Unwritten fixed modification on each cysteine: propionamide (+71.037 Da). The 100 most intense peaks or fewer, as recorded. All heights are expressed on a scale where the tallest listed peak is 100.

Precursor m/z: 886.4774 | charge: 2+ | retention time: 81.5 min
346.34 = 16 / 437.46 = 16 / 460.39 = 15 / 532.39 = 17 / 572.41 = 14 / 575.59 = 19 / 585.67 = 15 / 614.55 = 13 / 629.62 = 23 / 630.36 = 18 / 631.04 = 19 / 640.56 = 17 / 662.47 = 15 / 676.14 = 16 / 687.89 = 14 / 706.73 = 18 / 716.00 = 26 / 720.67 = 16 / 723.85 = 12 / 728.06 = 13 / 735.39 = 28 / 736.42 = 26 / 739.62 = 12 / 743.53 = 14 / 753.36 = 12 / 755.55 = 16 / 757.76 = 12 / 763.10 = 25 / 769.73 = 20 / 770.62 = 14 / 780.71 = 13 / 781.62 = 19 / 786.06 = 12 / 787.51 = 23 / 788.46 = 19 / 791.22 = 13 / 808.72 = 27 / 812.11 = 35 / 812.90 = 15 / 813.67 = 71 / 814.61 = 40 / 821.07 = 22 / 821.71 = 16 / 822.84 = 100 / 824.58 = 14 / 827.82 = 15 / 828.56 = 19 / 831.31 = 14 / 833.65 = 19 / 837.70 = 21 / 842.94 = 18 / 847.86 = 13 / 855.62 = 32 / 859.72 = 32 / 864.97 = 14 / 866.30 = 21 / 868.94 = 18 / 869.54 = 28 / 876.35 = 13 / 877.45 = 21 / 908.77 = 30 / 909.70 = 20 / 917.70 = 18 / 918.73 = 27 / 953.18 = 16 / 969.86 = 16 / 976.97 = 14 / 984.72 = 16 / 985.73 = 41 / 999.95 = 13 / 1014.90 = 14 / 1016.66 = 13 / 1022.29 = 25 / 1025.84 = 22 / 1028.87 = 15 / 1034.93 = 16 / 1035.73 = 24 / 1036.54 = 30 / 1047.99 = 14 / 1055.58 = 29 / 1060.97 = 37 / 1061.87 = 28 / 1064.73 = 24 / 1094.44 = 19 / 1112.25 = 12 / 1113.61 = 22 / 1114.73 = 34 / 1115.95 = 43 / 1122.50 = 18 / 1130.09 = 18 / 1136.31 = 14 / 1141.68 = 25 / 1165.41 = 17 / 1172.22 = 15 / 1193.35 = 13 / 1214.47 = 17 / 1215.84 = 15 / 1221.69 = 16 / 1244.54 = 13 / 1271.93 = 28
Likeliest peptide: VLVALYEEPEKPNSAL - 0.35; else anything else - 0.65
Neutral mass: 1770.940 Da
Annotation: 855.62 = y8; 1113.61 = y10; 877.45 = precursor-H2O(2+)

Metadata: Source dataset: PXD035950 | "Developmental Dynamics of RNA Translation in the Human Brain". The specimen is from Homo sapiens. The sample: material: neurons. Protein digestion was performed with trypsin. Fragment spectra were generated by CID and measured on LTQ Orbitrap Velos. MS2 resolution: low (0.5 m/z tolerance).